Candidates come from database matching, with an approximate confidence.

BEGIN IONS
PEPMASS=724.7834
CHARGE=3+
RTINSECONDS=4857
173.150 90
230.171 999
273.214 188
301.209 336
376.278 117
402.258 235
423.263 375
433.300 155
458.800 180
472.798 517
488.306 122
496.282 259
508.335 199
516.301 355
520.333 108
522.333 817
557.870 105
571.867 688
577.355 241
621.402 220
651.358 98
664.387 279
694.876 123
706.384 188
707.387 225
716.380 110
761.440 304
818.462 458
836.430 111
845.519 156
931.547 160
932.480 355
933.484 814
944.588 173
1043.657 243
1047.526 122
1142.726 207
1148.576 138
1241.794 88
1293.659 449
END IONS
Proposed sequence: [+229.1629]-EK[+229.1629]EVVVVIGPSGSGK[+229.1629]
Est. probability: 99%
Modified residues: a TMT 6/10/11-plex tag on the N-terminus, a TMT 6/10/11-plex tag on K2 and a TMT 6/10/11-plex tag on K15
Cleavages seen: 12 of 14
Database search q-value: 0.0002
Protein's organism: Desulfitobacterium hafniense
Measured neutral mass: 2171.328 Da
Explained peaks: 376.278 y1, 433.300 y2, 520.333 y3, 577.355 y4, 664.387 y5, 761.440 y6, 818.462 y7, 931.547 y8, 845.519 b3, 423.263 b3 2+, 944.588 b4, 472.798 b4 2+, 1043.657 b5, 522.333 b5 2+, 1142.726 b6, 571.867 b6 2+, 1241.794 b7, 621.402 b7 2+, 230.171 whole tag

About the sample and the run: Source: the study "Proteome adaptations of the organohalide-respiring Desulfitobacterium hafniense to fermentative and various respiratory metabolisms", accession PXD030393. Taxonomy: Desulfitobacterium hafniense DCB-2. Conditions of this sample: strain: DCB-2; material: cells; extract: OFF-Gel peptide fraction; fraction: 07. Proteins were cut into peptides with trypsin. The instrument in this experiment was Orbitrap Fusion Lumos; ions were fragmented by HCD.